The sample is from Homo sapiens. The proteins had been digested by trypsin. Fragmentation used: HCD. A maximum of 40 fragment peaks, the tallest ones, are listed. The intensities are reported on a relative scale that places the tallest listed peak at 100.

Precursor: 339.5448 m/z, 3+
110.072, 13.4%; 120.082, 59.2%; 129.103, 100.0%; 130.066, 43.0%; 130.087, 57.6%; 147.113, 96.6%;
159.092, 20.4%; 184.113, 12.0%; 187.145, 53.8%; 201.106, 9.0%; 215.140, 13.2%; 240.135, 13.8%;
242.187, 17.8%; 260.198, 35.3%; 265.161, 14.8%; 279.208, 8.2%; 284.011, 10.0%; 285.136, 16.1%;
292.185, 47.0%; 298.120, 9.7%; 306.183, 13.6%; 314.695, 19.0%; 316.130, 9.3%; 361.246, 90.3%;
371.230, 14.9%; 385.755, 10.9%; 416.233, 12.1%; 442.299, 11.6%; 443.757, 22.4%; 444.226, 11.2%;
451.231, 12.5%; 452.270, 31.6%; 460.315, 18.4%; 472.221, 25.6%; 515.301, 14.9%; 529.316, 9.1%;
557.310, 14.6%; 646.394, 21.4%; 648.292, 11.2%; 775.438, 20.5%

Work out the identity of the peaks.
129.103: y1-H2O, 147.113: y1, 361.246: y3, 130.087: y1-NH3, 187.145: TL-CO internal, 260.198: y2, 452.270: y7++, 443.757: y7-NH3++, 646.394: y5, 775.438: y6, 159.092: immonium W, 314.695: y5-H2O++, 460.315: y4, 242.187: b2, 371.230: b3, 557.310: b4, 215.140: TL internal, 442.299: y4-H2O, 444.226: KEW internal, 298.120: EW-H2O internal, 316.130: EW internal, 529.316: a4

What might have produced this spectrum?
IKEWVTLK (high)

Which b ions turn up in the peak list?
b2, b3 and b4.